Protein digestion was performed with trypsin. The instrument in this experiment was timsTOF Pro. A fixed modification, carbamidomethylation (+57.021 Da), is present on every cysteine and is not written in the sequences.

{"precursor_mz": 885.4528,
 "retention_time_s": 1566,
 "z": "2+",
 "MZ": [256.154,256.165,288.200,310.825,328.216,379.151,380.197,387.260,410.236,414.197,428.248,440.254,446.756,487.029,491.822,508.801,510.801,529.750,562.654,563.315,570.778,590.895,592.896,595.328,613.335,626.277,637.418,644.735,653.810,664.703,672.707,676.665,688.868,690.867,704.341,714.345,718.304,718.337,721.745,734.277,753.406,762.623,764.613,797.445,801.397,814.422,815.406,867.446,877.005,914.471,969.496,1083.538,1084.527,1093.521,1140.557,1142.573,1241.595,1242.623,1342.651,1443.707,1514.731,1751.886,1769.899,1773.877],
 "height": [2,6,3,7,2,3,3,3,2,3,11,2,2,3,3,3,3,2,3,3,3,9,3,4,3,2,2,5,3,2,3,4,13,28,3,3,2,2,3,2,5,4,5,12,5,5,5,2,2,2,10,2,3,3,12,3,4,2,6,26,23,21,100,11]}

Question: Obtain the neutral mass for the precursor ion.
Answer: 1768.891 Da, calculated as (m/z − 1.00728) × 2.

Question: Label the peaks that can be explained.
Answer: b3 = 256.17 | y2 = 288.20 | b5-H2O = 410.24 | b5 = 428.25 | y10++ = 570.78 | y5 = 637.42 | y6 = 797.45 | b9 = 801.40 | y15++ = 814.42 | y8 = 969.50 | y9 = 1083.54 | y10 = 1140.56 | y11 = 1241.60 | y12 = 1342.65 | y13 = 1443.71 | y14 = 1514.73 | precursor = 1769.90

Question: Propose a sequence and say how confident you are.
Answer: AAIATTTGNGDCHLVLR
Conf.: 0.99

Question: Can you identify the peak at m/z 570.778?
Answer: The peak at m/z 570.778 comes from y10++, that is, the last 10 residues (GNGDCHLVLR), charge 2+.

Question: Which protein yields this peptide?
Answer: Phospho-2-dehydro-3-deoxyheptonate aldolase (CCNA_01463, A0A0H3C6M7), residues 229 to 245.

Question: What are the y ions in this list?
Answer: y2, y5, y6, y8, y9, y10, y11, y12, y13, y14 and y15.

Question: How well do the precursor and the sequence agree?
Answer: Calculation gives m/z 885.4518, hence an error of +1.1 ppm.